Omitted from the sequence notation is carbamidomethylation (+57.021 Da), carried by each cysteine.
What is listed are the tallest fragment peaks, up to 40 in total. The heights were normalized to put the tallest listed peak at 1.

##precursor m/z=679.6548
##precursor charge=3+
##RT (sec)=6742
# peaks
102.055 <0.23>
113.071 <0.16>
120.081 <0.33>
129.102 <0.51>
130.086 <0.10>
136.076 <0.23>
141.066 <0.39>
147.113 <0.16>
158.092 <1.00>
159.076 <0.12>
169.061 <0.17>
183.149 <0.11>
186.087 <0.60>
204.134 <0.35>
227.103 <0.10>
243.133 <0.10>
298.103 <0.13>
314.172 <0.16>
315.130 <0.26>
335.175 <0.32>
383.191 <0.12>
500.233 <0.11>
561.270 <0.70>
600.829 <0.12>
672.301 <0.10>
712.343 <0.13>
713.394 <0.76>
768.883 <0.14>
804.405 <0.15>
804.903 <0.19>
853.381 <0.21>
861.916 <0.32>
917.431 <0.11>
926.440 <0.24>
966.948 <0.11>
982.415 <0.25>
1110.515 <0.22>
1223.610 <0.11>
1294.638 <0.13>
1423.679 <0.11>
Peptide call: NAES[Formyl]AIEALKEYEPEMGK
Confidence: 0.90
PTMs: formylation on S4
Elemental formula: C87H137N21O33S
Calculated mass: 2035.9408 Da
Precursor mass error: +0.9 ppm
Matched intensity: 75%
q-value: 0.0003
Protein's organism: Mus musculus
Peak identities:
y1 147.11
y2 204.13
y3 335.18
y5 561.27
y7 853.38
y8 982.42
y9 1110.52
y10 1223.61
y11 1294.64
y12 1423.68
y12^2+ 712.34
y13^2+ 768.88
y14^2+ 804.41
y15^2+ 861.92
y16^2+ 926.44
b2 186.09
b3 315.13
y1-H2O 129.10
y1-NH3 130.09
y6-H2O 672.30
b2-NH3 169.06
b3-NH3 298.10
a2 158.09
internal EP 227.10
internal IE 243.13
internal AIE 314.17
immonium E 102.06
immonium Y 136.08
y14^2+ 13C 804.90

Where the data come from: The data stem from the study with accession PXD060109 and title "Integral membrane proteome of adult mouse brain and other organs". Source organism: Mus musculus. The protein sample was treated with trypsin for digestion.